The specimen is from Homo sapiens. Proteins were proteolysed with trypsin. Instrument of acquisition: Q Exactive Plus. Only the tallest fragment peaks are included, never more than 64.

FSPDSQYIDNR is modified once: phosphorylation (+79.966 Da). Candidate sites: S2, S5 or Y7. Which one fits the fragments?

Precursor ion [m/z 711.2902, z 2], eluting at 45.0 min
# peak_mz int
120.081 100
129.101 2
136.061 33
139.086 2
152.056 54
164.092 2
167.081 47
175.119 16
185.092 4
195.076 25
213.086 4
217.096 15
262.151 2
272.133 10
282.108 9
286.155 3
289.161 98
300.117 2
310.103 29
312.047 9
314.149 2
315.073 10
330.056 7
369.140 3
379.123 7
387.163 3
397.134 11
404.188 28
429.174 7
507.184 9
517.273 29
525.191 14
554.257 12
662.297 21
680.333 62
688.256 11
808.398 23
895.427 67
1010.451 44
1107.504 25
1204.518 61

The position is S2, as in FS[Phospho]PDSQYIDNR. Ion evidence (y7 at 895.427, y8 at 1010.451 and y9 at 1107.504) fits S2, not S5. The site that agrees with y5 at 680.333, y7 at 895.427 and y8 at 1010.451 is S2 and not Y7.

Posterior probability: 0.99
Peak labels:
  120.081 immonium F
  175.119 y1
  185.092 int PD-CO
  213.086 int PD
  217.096 b2-H3PO4
  272.133 y2-NH3
  282.108 int PDS-H2O
  289.161 y2
  300.117 int PDS
  314.149 b3-H3PO4
  315.073 b2
  387.163 y3-NH3
  404.188 y3
  429.174 b4-H3PO4
  517.273 y4
  554.257 y9^2
  662.297 p-H3PO4^2
  680.333 y5
  808.398 y6
  895.427 y7
  1010.451 y8
  1107.504 y9